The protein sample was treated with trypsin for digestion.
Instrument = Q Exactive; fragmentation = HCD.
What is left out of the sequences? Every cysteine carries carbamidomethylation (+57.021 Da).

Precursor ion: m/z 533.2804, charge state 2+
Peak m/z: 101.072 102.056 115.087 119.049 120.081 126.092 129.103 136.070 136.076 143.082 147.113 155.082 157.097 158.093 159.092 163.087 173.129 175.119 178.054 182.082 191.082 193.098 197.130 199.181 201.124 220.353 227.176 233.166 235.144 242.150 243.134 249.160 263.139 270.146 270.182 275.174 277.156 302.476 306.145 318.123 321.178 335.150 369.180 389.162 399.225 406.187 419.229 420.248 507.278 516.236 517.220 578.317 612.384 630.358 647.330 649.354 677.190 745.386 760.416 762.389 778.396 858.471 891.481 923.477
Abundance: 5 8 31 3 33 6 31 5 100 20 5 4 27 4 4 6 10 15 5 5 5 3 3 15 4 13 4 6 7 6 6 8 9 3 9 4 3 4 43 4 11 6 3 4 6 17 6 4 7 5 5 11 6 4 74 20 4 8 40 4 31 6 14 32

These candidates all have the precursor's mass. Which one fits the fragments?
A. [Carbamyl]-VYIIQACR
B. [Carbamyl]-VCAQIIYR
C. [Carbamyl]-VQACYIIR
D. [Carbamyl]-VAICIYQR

Chosen: A ([Carbamyl]-VYIIQACR).

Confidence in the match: 0.85
Ions assigned:
101.072: imm. Q
115.087: a1
136.076: imm. Y
143.082: b1
158.093: y1-17
175.119: y1
199.181: int(II-28)
227.176: int(II)
242.150: int(IQ)
249.160: int(YI-28)
277.156: int(YI)
306.145: b2
318.123: y2-17
335.150: y2
389.162: y3-17
406.187: y3
419.229: b3
516.236: y4-18
517.220: y4-17
647.330: y5
760.416: y6
923.477: y7